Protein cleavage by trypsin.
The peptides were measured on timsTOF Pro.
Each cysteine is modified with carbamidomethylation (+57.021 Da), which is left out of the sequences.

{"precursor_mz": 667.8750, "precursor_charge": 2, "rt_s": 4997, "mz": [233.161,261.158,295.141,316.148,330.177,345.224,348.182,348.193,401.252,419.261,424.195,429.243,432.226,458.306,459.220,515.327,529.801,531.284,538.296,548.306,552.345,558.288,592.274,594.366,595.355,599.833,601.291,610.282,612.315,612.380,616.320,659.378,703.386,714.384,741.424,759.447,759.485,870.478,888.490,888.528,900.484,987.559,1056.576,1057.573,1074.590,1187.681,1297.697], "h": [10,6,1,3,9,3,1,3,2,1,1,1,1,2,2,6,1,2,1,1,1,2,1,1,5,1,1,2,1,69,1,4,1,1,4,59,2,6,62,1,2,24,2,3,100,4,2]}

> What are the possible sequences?
#1 FISVEFPGIGLR (high)

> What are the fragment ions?
233.161: a2
261.158: b2
316.148: SVE internal
330.177: b3-H2O
345.224: y3
348.193: b3
429.243: b4-H2O
458.306: y4
515.327: y5
558.288: b5-H2O
595.355: y6-NH3
612.380: y6
759.447: y7
870.478: y8-H2O
888.490: y8
987.559: y9
1056.576: y10-H2O
1057.573: y10-NH3
1074.590: y10
1187.681: y11

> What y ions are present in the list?
y3, y4, y5, y6, y7, y8, y9, y10 and y11.